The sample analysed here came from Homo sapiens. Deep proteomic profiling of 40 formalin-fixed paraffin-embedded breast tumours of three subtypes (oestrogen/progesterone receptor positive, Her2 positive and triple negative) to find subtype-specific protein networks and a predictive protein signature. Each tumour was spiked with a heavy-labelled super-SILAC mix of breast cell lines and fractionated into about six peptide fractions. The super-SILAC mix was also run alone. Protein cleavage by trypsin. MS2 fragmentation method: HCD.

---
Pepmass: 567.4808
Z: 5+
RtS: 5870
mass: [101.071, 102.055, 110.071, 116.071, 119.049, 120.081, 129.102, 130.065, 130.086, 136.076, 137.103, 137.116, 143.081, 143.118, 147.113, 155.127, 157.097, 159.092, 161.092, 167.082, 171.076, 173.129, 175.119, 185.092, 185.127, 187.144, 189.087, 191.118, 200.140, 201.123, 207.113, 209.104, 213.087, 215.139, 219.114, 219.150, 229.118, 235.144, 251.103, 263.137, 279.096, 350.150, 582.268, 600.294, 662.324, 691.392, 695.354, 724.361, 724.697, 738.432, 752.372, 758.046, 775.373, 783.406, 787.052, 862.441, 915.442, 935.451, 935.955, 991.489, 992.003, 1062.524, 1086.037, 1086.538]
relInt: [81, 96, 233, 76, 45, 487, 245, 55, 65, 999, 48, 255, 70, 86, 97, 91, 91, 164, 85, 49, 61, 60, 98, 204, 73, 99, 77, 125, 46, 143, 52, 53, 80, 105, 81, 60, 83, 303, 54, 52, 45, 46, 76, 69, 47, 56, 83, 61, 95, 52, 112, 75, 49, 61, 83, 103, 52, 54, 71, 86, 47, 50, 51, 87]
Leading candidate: VYDPSTSTLNVRWDHAEGNPRQYK (very high, 99%)
Formula: C124H185N37O40
Theoretical neutral mass: 2832.3580 Da
Precursor mass error: +3.4 ppm
Share of listed intensity explained: 49%
Taxon: Homo sapiens
Precursor neutral mass: 2832.368 Da
Order taken from the database: V1-Y2, D3-P4, N10-D14, G18-N19, P20-Y23
Fragment ions: immonium Q at 101.071; immonium E at 102.055; immonium H at 110.071; y1-H2O at 129.102; y1-NH3 at 130.086; immonium Y at 136.076; y1 at 147.113; immonium W at 159.092; a2 at 235.144; b2 at 263.137; y10++ at 600.294; y5 at 691.392; y17+++ at 695.354; y18+++ at 724.361; y18+++ isotope at 724.697; y19+++ at 758.046; y20+++ at 787.052; y7 at 862.441; y15++ at 935.451; y15++ isotope at 935.955; y8 at 991.489; y16++ at 992.003; y9 at 1062.524; y18++ at 1086.037; y18++ isotope at 1086.538